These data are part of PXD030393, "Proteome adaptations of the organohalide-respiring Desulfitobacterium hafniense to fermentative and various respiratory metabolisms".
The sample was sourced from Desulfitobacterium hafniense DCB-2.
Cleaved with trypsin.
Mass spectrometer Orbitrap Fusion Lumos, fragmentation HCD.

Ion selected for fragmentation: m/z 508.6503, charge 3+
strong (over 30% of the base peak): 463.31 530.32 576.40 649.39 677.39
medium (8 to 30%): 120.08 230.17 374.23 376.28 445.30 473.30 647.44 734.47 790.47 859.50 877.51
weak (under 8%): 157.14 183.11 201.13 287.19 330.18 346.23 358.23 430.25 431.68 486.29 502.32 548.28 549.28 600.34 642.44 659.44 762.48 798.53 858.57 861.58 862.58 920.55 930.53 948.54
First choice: (tmt)-GSVGFISAISK(tmt)
Confidence in the match: secure
Precursor mass error: +10.9 ppm; Share of listed intensity explained: 91%; Backbone bonds with an ion: 10 of 10; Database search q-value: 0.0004; Protein match: GTP 3',8-cyclase (moaA, B8FNT1); Protein positions: 238-248; Species: Desulfitobacterium hafniense; Precursor neutral mass: 1522.929 Da
Ion assignments: 120.08 (imm. F), 183.11 (internal IS-H2O), 201.13 (internal IS), 230.17 (cleaved tag), 287.19 (b(1)), 346.23 (a(2)), 374.23 (b(2)), 376.28 (y(1)), 445.30 (a(3)), 463.31 (y(2)), 473.30 (b(3)), 502.32 (a(4)), 530.32 (b(4)), 576.40 (y(3)), 647.44 (y(4)), 649.39 (a(5)), 677.39 (b(5)), 734.47 (y(5)), 762.48 (a(6)), 790.47 (b(6)), 859.50 (b(7)-H2O), 877.51 (b(7)), 920.55 (a(8)), 930.53 (b(8)-H2O), 948.54 (b(8))